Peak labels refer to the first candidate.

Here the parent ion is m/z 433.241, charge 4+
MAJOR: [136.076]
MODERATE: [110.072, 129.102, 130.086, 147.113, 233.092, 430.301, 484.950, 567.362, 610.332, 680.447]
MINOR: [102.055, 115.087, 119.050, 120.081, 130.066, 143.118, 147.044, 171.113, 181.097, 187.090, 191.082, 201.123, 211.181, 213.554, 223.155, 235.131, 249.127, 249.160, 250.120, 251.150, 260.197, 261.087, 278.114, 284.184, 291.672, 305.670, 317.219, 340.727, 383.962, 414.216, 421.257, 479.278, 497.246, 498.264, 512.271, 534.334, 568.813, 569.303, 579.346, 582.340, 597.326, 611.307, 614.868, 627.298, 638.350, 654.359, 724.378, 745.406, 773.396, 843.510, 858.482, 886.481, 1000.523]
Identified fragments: 147.113 y(1) +K, 260.197 y(2) +L, 317.219 y(3) +G, 430.301 y(4) +I, 567.362 y(5) +H, 284.184 y(5) 2+, 680.447 y(6) +L, 340.727 y(6) 2+, 843.510 y(7) +Y, 484.950 y(12) 3+, 278.114 b(2) +YN, 129.102 y(1)-H2O, 130.086 y(1)-NH3, 261.087 b(2)-NH3, 250.120 a(2), 143.118 internal IG-CO, 171.113 internal IG, 223.155 internal LH-CO, 251.150 internal LH, 414.216 internal YLH, 421.257 internal LHIG, 497.246 internal PRDQ, 610.332 internal PRDQL, 773.396 internal PRDQLY, 110.072 H immonium, 136.076 Y immonium
Best hit: YNPRDQLYLHIGLK
Assignment confidence: 0.99
PTMs: none; Calculated mass: 1728.9311 Da; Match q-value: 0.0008; Precursor neutral mass: 1728.935 Da; Order not shown by the fragments: Y1-N2, P3-L7

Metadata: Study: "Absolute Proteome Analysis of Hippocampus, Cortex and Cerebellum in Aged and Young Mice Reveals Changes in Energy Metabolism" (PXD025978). Sampled organism(s): Mus musculus. Brain regions lysed in SDS; MED FASP digestion with LysC then trypsin without cysteine alkylation; LC-MS/MS on Q Exactive HF; MaxQuant analysis with total protein approach quantification. Sample details: strain: C57BL/10J; extract: SDS lysate, MED FASP LysC and trypsin digest. Protein digestion was performed with trypsin. Note that the data were acquired on Q Exactive HF with HCD fragmentation.